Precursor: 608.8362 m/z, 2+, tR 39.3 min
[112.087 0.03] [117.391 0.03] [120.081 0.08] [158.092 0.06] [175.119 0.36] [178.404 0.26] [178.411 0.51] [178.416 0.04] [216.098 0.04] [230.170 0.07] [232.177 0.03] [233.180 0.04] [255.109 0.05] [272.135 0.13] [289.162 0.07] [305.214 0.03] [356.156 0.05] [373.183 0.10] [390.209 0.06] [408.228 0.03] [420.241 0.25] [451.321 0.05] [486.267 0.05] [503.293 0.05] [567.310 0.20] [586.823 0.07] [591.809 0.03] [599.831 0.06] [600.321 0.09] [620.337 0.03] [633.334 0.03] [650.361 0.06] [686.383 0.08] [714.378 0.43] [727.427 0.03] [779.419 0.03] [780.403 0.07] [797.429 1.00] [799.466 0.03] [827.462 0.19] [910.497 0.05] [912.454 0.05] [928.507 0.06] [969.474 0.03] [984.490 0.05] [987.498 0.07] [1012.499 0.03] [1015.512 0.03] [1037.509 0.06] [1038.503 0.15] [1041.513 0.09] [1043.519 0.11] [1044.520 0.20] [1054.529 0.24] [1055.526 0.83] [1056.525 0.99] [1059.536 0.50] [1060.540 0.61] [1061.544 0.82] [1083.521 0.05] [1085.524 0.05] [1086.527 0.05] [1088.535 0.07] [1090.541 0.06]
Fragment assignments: immonium R-NH3 (112.087), immonium F (120.081), y1-NH3 (158.092), y1 (175.119), y2-NH3 (272.135), y2 (289.162), tag ion (305.214), y3-NH3 (373.183), y3 (390.209), int FFL (408.228), b1 (420.241), y4-NH3 (486.267), y4 (503.293), b2 (567.310), prec-H2O²⁺ (599.831), prec-NH3²⁺ (600.321), y5-NH3 (633.334), y5 (650.361), a3 (686.383), b3 (714.378), y6-H2O (779.419), y6-NH3 (780.403), y6 (797.429), a4 (799.466), b4 (827.462), b5-H2O (910.497), b5 (928.507)
Candidates, best first: {"[+304.2071]-N[+0.9840]FFLTNR": "high"}
Calculated monoisotopic mass: 1215.6573 Da | Error: +0.5 ppm | Cleavages seen: 6 of 6 | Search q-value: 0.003 | Taxon: Homo sapiens | Observed mass: 1215.658 Da | Order not fixed by the main ion series: none

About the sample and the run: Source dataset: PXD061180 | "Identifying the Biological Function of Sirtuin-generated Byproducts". The sample is from Homo sapiens. The sample: strain: HCT116; material: cell lysate; extract: soluble fraction after 48-58 °C heat gradient; multiplexed treatments: water control, O-acetyl-ADP-ribose, ADP-ribose, nicotinamide, NAD, AMP (1 mM each). Enzyme: trypsin. Tandem mass spectra were obtained on Orbitrap Fusion Lumos by means of HCD fragmentation.